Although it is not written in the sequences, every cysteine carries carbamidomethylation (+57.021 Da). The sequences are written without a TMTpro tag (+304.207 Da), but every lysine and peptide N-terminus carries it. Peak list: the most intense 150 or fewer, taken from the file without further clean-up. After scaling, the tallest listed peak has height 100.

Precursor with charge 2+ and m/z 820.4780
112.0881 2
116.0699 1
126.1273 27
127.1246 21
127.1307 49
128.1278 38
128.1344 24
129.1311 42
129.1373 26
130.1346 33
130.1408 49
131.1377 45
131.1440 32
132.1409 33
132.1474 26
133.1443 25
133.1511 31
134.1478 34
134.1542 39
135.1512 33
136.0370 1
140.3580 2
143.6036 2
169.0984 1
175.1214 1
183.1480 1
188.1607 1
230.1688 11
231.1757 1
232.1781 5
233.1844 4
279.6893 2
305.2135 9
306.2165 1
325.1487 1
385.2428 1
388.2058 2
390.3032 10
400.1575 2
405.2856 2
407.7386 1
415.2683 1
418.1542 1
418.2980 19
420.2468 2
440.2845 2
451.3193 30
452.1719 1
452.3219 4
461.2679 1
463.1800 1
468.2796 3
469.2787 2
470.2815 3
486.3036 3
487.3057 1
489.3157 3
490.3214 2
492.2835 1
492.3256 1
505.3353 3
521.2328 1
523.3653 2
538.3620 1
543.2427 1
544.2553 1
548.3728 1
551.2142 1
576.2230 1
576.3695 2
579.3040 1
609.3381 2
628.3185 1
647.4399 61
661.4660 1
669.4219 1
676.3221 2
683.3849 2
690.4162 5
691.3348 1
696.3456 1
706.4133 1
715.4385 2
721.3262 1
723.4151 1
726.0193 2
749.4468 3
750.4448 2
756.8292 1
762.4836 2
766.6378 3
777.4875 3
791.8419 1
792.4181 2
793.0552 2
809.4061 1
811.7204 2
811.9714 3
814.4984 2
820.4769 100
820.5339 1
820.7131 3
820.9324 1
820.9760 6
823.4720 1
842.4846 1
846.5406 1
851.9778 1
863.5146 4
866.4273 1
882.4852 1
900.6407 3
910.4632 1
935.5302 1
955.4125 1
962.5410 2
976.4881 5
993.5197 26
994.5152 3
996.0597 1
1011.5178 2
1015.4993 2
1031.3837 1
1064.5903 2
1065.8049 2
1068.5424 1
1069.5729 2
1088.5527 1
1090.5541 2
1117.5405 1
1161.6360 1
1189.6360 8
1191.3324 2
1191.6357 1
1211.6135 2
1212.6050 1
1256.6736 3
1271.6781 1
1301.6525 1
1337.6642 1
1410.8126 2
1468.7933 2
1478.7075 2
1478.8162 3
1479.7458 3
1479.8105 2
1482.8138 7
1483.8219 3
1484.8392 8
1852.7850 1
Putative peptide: ISANSTDPVK [99%]
Mods: only the fixed ones; Theoretical neutral mass: 1638.9438 Da; Precursor mass error: -1.4 ppm; Cleavages seen: 7 of 9; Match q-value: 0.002; Order not fixed by the main ion series: T6-D7, P8-V9
Identified fragments: 126.1273 [reporter ion] | 127.1246 [reporter ion] | 127.1307 [reporter ion] | 128.1278 [reporter ion] | 128.1344 [reporter ion] | 129.1311 [reporter ion] | 129.1373 [reporter ion] | 130.1346 [reporter ion] | 130.1408 [reporter ion] | 131.1377 [reporter ion] | 131.1440 [reporter ion] | 132.1409 [reporter ion] | 132.1474 [reporter ion] | 133.1443 [reporter ion] | 133.1511 [reporter ion] | 134.1478 [reporter ion] | 134.1542 [reporter ion] | 135.1512 [reporter ion] | 305.2135 [whole tag] | 306.2165 [whole tag 13C] | 390.3032 [a1] | 418.1542 [internal-NSTD] | 418.2980 [b1] | 451.3193 [y1] | 452.3219 [y1 13C] | 505.3353 [b2] | 548.3728 [a3] | 576.3695 [b3] | 647.4399 [y3] | 690.4162 [b4] | 811.9714 [prec-NH3++] | 820.4769 [prec++] | 863.5146 [y5] | 976.4881 [b7-NH3] | 993.5197 [b7] | 994.5152 [b7 13C] | 1064.5903 [y7] | 1161.6360 [a9] | 1189.6360 [b9]

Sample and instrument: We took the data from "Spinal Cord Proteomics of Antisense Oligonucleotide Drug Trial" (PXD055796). Sample origin: Homo sapiens. Conditions of this sample: run type: fraction series; material: spinal cord tissue; extract: high-pH reversed-phase peptide fraction; fraction: 86. The digestion used trypsin. Note that the data were acquired on Orbitrap Astral with HCD fragmentation.